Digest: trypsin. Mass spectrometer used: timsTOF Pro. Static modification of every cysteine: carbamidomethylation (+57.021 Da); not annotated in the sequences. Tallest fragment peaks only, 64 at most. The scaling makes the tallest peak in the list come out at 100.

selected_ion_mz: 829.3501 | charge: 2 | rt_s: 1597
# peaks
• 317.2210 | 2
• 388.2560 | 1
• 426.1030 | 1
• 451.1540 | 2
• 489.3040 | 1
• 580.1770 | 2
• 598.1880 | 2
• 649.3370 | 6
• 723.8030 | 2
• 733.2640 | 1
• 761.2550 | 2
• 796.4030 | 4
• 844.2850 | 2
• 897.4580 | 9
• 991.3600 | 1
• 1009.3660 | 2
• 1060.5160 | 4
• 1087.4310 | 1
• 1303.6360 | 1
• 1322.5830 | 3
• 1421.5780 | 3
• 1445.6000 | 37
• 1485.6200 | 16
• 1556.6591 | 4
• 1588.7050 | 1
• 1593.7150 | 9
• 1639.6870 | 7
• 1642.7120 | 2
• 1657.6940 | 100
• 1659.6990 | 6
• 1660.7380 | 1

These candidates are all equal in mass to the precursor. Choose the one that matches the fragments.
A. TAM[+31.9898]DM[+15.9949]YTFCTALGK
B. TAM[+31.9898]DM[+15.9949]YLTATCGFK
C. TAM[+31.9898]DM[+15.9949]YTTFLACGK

A.

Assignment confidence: 90%
Interpreted peaks: 317.2210 (y3), 388.2560 (y4), 426.1030 (int. M[+31.9898]DM[+15.9949]), 451.1540 (b4), 489.3040 (y5), 580.1770 (b5-H2O), 598.1880 (b5), 649.3370 (y6), 761.2550 (b6), 796.4030 (y7), 844.2850 (b7-H2O), 897.4580 (y8), 991.3600 (b8-H2O), 1009.3660 (b8), 1060.5160 (y9), 1322.5830 (y11), 1485.6200 (y12), 1556.6591 (y13), 1657.6940 (precursor)